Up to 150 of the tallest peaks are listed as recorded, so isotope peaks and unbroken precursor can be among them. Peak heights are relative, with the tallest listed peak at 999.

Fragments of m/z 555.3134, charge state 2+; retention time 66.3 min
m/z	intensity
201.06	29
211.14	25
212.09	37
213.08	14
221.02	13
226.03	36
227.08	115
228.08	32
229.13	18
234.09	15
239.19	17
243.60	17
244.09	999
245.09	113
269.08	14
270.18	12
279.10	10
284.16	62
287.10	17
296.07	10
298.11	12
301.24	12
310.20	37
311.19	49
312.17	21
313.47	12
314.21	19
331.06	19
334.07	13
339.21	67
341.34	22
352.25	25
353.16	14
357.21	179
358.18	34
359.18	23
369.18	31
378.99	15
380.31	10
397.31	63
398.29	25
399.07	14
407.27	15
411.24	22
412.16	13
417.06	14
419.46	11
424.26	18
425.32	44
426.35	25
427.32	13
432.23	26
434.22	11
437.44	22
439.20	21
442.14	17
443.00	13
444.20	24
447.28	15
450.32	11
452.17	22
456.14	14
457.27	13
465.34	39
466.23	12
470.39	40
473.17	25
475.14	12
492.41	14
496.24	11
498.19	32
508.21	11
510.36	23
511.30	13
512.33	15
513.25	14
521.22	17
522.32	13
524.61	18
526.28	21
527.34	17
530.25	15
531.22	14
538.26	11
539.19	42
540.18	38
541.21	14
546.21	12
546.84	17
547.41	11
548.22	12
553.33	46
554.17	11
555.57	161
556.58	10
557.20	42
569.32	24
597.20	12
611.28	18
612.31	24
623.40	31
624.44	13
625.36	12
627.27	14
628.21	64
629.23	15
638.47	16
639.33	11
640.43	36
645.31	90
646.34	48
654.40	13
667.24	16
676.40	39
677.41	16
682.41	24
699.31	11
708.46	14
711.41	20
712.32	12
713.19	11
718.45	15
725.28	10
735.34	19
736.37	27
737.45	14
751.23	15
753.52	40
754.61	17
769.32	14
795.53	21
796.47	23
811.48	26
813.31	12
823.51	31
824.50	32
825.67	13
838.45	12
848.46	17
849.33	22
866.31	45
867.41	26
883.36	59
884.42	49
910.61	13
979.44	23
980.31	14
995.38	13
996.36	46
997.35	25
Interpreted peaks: 227.08 is b2-NH3 or y2-NH3 | 244.09 is y2 or b2 | 357.21 is b3 or y3 | 452.17 is b4-H2O | 470.39 is b4 | 539.19 is b5-H2O | 640.43 is y6
Best hit: ENLISPVLPQ
Confidence: very strong, 98%
Mass error: -0.5 ppm | Intensity explained: 30% | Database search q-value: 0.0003 | Specificity: one end was not made by the enzyme | Stretches of unproven order: E1-I4, S5-Q10

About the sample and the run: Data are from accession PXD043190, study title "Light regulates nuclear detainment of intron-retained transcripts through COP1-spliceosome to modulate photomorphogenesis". Sample origin: Arabidopsis thaliana. Recorded for this sample: genotype: DCS5 overexpression (YFP tag); treatment: immunoprecipitation bait DCS5 (YFP tag). Proteolysis was carried out with trypsin. Run on Orbitrap Fusion, fragmented with HCD. MS2 resolution: low (0.5 m/z tolerance).